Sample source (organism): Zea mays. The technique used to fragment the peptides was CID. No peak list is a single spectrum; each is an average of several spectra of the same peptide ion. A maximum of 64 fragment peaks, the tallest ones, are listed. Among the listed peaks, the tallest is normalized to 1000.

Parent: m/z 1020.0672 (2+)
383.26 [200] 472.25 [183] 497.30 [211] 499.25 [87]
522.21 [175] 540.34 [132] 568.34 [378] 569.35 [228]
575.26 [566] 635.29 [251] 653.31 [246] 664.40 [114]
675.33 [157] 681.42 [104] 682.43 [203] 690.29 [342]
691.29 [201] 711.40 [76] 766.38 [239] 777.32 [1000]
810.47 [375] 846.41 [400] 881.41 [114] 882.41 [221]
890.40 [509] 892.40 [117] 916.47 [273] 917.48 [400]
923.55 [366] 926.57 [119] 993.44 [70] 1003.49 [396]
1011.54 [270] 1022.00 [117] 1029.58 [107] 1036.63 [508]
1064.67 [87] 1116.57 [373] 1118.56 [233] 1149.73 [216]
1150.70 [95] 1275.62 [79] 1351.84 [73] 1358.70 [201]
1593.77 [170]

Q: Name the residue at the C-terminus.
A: Lysine (K).

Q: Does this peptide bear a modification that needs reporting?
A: None.

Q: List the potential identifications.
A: VVLANALEILLISDPDTDK, probability 99%

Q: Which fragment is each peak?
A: 575.26: y(5); 690.29: y(6); 777.32: y(7); 890.40: y(8); 1003.49: y(9); 1116.57: y(10); 1358.70: y(12); 383.26: b(4); 497.30: b(5); 568.34: b(6); 681.42: b(7); 810.47: b(8); 923.55: b(9); 1036.63: b(10); 1149.73: b(11); 664.40: b(7)-NH3; 540.34: a(6); 1011.54: prec-NH3++; 569.35: b(6) M+1; 691.29: y(6) M+1

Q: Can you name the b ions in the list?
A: b4, b5, b6, b7, b8, b9, b10 and b11.

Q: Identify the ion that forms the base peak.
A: Assignment for m/z 777.32: y(7), i.e. the last 7 residues (SDPDTDK), charge 1+.

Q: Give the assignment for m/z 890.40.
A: It is y(8) at m/z 890.40: the last 8 residues (ISDPDTDK), charge 1+.

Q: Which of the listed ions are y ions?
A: y5, y6, y7, y8, y9, y10 and y12.